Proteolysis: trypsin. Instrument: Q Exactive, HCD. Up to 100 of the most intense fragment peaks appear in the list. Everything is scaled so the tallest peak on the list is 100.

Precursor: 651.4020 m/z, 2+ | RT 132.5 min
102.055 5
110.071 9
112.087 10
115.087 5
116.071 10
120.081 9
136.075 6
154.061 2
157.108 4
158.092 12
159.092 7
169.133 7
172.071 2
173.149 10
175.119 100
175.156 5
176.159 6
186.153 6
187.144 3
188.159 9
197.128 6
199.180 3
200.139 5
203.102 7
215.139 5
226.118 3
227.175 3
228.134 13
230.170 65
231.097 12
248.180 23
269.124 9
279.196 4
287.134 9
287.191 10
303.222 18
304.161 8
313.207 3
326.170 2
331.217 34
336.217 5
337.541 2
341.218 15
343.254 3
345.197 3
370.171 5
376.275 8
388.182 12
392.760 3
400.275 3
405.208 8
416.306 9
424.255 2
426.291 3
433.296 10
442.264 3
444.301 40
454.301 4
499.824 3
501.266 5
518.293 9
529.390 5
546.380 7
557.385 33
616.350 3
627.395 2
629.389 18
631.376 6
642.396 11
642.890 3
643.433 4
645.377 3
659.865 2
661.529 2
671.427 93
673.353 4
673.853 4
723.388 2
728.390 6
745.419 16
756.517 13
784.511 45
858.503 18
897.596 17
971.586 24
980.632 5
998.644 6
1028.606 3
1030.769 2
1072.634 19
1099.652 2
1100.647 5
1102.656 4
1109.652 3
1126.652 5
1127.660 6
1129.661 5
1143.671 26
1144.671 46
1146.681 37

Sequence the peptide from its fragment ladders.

From precursor m/z 651.4020 and charge 2+, the neutral mass comes to 1300.789 Da.

Stepping through the y ions from the C-terminus, beginning from water plus a proton (19.018):
y1 175.119: +156.101 = R
y2 304.161: +129.042 = E
y3 405.208: +101.047 = T
y4 518.293: +113.085 = L/I
y5 631.376: +113.083 = L/I
y6 745.419: +114.043 = N
y7 858.503: +113.084 = L/I
y8 971.586: +113.083 = L/I
What is left from the last y ion to MH+: 330.21 = T with the terminal +229.16

b ladder (N-terminus first), start = proton (1.007):
b1 331.217: +330.210 = T with the terminal +229.16
b2 444.301: +113.084 = L/I
b3 557.385: +113.084 = L/I
b4 671.427: +114.042 = N
b5 784.511: +113.084 = L/I
b6 897.596: +113.085 = L/I
b7 998.644: +101.048 = T
Difference between MH+ less water and the last b ion: 285.14 = a gap (could be E + R, or V + W, in either order)

For the matched peptide, [+229.1629]-TLINILTER, the calculated mass is 1300.792 Da. Note that the steps do not separate L from I.

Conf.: secure, 99%
Annotated peaks: [(102.055, "E immonium"), (112.087, "R-NH3 immonium"), (157.108, "y1-H2O"), (158.092, "y1-NH3"), (175.119, "y1"), (187.144, "int(LT-CO)"), (197.128, "int(LT-H2O)"), (199.180, "int(LI-CO)"), (200.139, "int(IN-CO)"), (203.102, "int(TE-CO)"), (215.139, "int(LT)"), (227.175, "int(LI)"), (228.134, "int(IN)"), (230.170, "whole tag"), (231.097, "int(TE)"), (287.134, "y2-NH3"), (303.222, "a1"), (304.161, "y2"), (331.217, "b1"), (341.218, "int(LIN)"), (388.182, "y3-NH3"), (405.208, "y3"), (416.306, "a2"), (426.291, "b2-H2O"), (442.264, "int(NILT)"), (444.301, "b2"), (454.301, "int(LINI)"), (501.266, "y4-NH3"), (518.293, "y4"), (529.390, "a3"), (557.385, "b3"), (631.376, "y5"), (642.396, "prec-H2O(2+)"), (642.890, "prec-NH3(2+)"), (643.433, "a4"), (671.427, "b4"), (728.390, "y6-NH3"), (745.419, "y6"), (756.517, "a5"), (784.511, "b5"), (858.503, "y7"), (897.596, "b6"), (971.586, "y8"), (980.632, "b7-H2O"), (998.644, "b7")]